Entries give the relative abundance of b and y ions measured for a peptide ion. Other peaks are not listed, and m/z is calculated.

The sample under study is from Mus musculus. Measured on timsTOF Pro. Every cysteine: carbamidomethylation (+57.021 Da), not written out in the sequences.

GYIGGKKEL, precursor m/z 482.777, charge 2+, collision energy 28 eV
334.176 ... 217 [b(3)]
389.239 ... 235 [y(3)]
517.334 ... 182 [y(4)]
574.356 ... 113 [y(5)]
576.314 ... 156 [b(6)]
631.377 ... 999 [y(6)]
704.409 ... 148 [b(7)]
744.461 ... 187 [y(7)]
833.452 ... 39 [b(8)]

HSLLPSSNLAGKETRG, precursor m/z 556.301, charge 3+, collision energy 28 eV
318.179 ... 399 [b(6)(2+)]
333.188 ... 322 [y(3)]
338.182 ... 284 [b(3)]
359.696 ... 693 [y(7)(2+)]
416.238 ... 273 [y(8)(2+)]
418.717 ... 246 [b(8)(2+)]
451.266 ... 339 [b(4)]
462.231 ... 289 [y(4)]
475.259 ... 399 [b(9)(2+)]
516.775 ... 393 [y(10)(2+)]
539.288 ... 382 [b(11)(2+)]
548.319 ... 262 [b(5)]
590.326 ... 349 [y(5)]
608.818 ... 999 [y(12)(2+)]
635.351 ... 180 [b(6)]
647.347 ... 584 [y(6)]
665.360 ... 355 [y(13)(2+)]
667.857 ... 235 [b(13)(2+)]
718.381 ... 562 [b(14)(2+)]
718.384 ... 448 [y(7)]
721.902 ... 371 [y(14)(2+)]
722.383 ... 328 [b(7)]
765.418 ... 775 [y(15)(2+)]
831.468 ... 213 [y(8)]
836.426 ... 726 [b(8)]
945.511 ... 104 [y(9)]
949.510 ... 289 [b(9)]
1020.547 ... 251 [b(10)]
1032.543 ... 55 [y(10)]

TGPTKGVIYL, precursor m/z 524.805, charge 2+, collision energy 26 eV
295.165 ... 509 [y(2)]
357.177 ... 288 [b(4)]
485.272 ... 331 [b(5)]
542.293 ... 380 [b(6)]
641.362 ... 999 [b(7)]
692.434 ... 398 [y(6)]
754.446 ... 956 [b(8)]
793.482 ... 282 [y(7)]
890.535 ... 116 [y(8)]
917.509 ... 349 [b(9)]

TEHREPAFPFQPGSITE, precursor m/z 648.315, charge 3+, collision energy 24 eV
362.192 ... 322 [y(3)]
449.224 ... 557 [y(4)]
484.733 ... 366 [b(8)(2+)]
506.246 ... 328 [y(5)]
603.298 ... 628 [y(6)]
606.793 ... 448 [b(10)(2+)]
670.823 ... 715 [b(11)(2+)]
719.349 ... 197 [b(12)(2+)]
747.860 ... 459 [b(13)(2+)]
791.376 ... 732 [b(14)(2+)]
821.390 ... 109 [b(7)]
847.918 ... 546 [b(15)(2+)]
898.442 ... 999 [b(16)(2+)]
968.458 ... 175 [b(8)]
975.478 ... 104 [y(9)]

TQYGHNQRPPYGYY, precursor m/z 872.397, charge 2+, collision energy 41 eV
587.257 ... 627 [b(5)]
662.282 ... 701 [y(5)]
759.335 ... 999 [y(6)]
829.359 ... 191 [b(7)]
915.436 ... 755 [y(7)]
985.460 ... 574 [b(8)]
1043.495 ... 648 [y(8)]

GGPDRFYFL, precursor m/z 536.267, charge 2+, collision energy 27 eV
442.234 ... 168 [y(3)]
483.231 ... 301 [b(5)]
589.302 ... 157 [y(4)]
630.299 ... 318 [b(6)]
745.403 ... 147 [y(5)]
793.363 ... 999 [b(7)]
860.430 ... 178 [y(6)]
940.431 ... 640 [b(8)]
957.483 ... 257 [y(7)]

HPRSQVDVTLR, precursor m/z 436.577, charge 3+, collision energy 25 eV
351.711 ... 170 [y(6)(2+)]
353.193 ... 144 [b(6)(2+)]
389.251 ... 155 [y(3)]
410.707 ... 131 [b(7)(2+)]
460.241 ... 134 [b(8)(2+)]
478.252 ... 75 [b(4)]
488.319 ... 190 [y(4)]
510.765 ... 23 [b(9)(2+)]
537.307 ... 250 [y(9)(2+)]
567.307 ... 268 [b(10)(2+)]
585.833 ... 999 [y(10)(2+)]
603.346 ... 304 [y(5)]
606.311 ... 160 [b(5)]
702.414 ... 139 [y(6)]
705.379 ... 80 [b(6)]
820.406 ... 167 [b(7)]
830.473 ... 88 [y(7)]
917.505 ... 106 [y(8)]
919.474 ... 64 [b(8)]
1020.522 ... 59 [b(9)]

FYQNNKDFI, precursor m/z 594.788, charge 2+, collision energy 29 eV
311.139 ... 739 [b(2)]
394.197 ... 637 [y(3)]
522.292 ... 507 [y(4)]
636.335 ... 825 [y(5)]
667.283 ... 811 [b(5)]
750.378 ... 999 [y(6)]
878.437 ... 782 [y(7)]
910.405 ... 941 [b(7)]
1041.500 ... 391 [y(8)]
1057.474 ... 420 [b(8)]